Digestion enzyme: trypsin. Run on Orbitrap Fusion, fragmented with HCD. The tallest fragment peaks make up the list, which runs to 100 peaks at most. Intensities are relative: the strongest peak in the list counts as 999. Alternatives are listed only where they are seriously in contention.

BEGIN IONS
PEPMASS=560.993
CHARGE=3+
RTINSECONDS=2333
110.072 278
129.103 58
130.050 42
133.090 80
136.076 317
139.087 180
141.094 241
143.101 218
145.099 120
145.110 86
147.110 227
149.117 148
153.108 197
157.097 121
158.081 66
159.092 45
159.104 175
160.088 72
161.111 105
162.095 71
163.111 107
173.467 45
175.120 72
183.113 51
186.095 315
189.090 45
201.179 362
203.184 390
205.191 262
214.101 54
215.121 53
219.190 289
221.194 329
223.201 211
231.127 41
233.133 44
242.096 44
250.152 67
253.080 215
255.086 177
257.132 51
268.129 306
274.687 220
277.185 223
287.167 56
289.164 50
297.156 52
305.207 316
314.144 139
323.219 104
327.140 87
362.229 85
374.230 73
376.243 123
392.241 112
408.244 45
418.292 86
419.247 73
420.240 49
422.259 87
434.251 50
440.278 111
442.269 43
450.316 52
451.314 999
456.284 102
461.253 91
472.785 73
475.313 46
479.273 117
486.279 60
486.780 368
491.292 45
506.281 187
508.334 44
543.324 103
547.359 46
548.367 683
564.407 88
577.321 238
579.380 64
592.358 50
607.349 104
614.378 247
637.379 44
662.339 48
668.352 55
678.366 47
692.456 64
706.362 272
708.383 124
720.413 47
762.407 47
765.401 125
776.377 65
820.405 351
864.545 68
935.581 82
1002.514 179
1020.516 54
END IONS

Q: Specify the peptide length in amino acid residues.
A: 10 residues in total.

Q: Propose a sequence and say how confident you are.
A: [iTRAQ8plex]-SNAENISIPK[iTRAQ8plex]
Est. probability: 0.99

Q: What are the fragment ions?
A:
451.314 y1+ +K[iTRAQ8plex]
548.367 y2+ +P
274.687 y2++
392.241 b1+ +[iTRAQ8plex]-S
506.281 b2+ +N
577.321 b3+ +A
706.362 b4+ +E
820.405 b5+ +N
1020.516 b7+ +IS
1002.514 b7-H2O+
678.366 a4+
305.207 intact tag

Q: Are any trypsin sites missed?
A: None present.